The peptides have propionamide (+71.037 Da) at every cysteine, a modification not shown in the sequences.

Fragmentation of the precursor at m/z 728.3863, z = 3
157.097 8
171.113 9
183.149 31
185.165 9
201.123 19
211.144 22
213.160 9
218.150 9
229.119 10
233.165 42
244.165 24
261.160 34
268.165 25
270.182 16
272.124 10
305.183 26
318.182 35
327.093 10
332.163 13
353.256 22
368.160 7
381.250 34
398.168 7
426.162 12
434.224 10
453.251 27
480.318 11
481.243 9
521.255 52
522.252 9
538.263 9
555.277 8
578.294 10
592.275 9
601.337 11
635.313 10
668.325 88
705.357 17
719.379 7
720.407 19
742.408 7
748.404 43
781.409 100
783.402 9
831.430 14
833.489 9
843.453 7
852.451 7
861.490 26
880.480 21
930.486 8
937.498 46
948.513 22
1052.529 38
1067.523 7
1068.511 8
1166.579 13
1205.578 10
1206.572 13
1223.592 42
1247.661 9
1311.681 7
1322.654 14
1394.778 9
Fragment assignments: 218.150 [y2 +AK]; 305.183 [y3 +S]; 434.224 [y4 +E]; 521.255 [y5 +S]; 668.325 [y6 +F]; 781.409 [y7 +L]; 880.480 [y8 +V]; 937.498 [y9 +G]; 1052.529 [y10 +N[Deamidated]]; 1166.579 [y11 +N]; 1223.592 [y12 +G]; 1322.654 [y13 +V]; 261.160 [b2 +IF]; 318.182 [b3 +G]; 481.243 [b4 +Y]; 578.294 [b5 +P]; 748.404 [b7 +IG]; 861.490 [b8 +I]; 201.123 [y2-NH3]; 1205.578 [y12-H2O]; 1206.572 [y12-NH3]; 233.165 [a2]; 453.251 [a4]; 720.407 [a7]; 833.489 [a8]; 157.097 [int VG]; 171.113 [int IG]; 183.149 [int PI-CO]; 185.165 [int IV-CO]; 211.144 [int PI]; 213.160 [int IV]; 268.165 [int PIG]; 270.182 [int GIV]; 272.124 [int N[Deamidated]GV]; 368.160 [int FGY]; 381.250 [int PIGI]; 480.318 [int PIGIV]
ID: IFGYPIGIVGNN[Deamidated]GVLFSESAK
Confidence: high
Theoretical neutral mass: 2182.1310 Da
Mass error: +2.8 ppm
Share of listed intensity explained: 76%
Measured neutral mass: 2182.137 Da

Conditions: Sample: Bos taurus. Sample conditions: strain: German Holstein; material: kidney cortex and medulla; medium: total mixed ration, 15% crude protein. Enzymatic digestion was performed using trypsin. The instrument in this experiment was Q Exactive HF.